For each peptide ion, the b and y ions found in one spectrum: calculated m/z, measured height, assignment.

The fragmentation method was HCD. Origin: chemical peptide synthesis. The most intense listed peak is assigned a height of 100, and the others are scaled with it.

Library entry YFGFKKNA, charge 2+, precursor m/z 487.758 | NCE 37
204.0979:22 y2;304.1818:5 y5++;311.1390:39 b2;332.1928:100 y3;332.6925:15 y6++
368.1605:15 b3;406.2267:27 y7++;460.2878:49 y4;607.3562:14 y5;664.3777:75 y6
811.4461:14 y7

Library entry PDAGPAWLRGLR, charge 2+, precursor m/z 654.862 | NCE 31
175.1190:6 y1;213.0870:4 b2;284.1241:2 b3;341.1456:1 b4;345.2245:2 y3
484.7931:2 y8++;513.3038:2 y9++;548.8223:100 y10++;606.3358:2 y11++;1134.6055:2 b11

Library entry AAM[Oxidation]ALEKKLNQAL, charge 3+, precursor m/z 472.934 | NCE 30
132.1019:100 y1;143.0815:88 b2;203.1390:32 y2;290.1169:56 b3;331.1976:2 y3
361.1540:40 b4;430.2390:2 b8++;445.2405:2 y4;472.2822:6 y8++;474.2381:18 b5
486.7810:4 b9++;543.8024:8 b10++;558.3246:28 y5;564.3428:31 y10++;607.8317:17 b11++
637.8605:80 y11++;643.3503:8 b12++;673.3790:52 y12++;686.4196:7 y6;814.5145:12 y7
859.4706:2 b8;943.5571:9 y8;1056.6411:5 y9;1127.6783:4 y10